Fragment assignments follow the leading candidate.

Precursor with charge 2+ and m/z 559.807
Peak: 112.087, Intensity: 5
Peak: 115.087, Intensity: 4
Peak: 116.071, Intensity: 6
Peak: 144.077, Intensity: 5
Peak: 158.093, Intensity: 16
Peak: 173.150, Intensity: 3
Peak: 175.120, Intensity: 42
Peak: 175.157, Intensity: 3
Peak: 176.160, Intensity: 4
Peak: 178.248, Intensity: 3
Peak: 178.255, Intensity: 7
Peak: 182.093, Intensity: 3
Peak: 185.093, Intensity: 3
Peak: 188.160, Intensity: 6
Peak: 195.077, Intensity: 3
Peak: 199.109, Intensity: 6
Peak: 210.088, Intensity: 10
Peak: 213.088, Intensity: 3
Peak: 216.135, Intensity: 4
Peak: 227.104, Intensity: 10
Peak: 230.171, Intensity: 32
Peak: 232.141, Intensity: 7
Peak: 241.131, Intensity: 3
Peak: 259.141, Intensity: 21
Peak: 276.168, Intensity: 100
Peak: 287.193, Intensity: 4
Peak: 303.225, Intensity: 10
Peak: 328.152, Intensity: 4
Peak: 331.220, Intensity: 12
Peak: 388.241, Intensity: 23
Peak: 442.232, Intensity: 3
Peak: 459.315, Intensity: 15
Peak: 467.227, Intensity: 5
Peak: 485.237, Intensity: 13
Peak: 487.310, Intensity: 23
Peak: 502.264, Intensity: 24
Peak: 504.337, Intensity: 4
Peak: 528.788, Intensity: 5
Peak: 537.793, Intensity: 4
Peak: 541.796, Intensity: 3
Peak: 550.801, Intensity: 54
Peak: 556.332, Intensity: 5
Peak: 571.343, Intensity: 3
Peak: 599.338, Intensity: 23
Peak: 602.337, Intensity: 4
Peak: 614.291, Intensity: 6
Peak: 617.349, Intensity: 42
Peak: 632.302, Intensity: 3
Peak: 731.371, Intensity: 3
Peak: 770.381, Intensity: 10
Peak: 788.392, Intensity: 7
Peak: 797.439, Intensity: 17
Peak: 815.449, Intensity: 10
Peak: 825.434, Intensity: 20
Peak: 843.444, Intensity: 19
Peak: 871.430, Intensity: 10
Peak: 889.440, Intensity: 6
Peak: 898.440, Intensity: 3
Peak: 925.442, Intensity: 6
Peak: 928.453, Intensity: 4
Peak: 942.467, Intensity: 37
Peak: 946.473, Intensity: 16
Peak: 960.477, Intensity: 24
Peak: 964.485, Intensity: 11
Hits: no reliable match

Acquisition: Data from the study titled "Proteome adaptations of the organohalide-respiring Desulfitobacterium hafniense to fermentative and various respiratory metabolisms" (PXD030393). The sample analysed here came from Desulfitobacterium hafniense DCB-2. Conditions of this sample: strain: DCB-2; material: cells; extract: OFF-Gel peptide fraction; fraction: 05. The digesting enzyme was trypsin. Note that the data were acquired on Orbitrap Fusion Lumos with HCD fragmentation.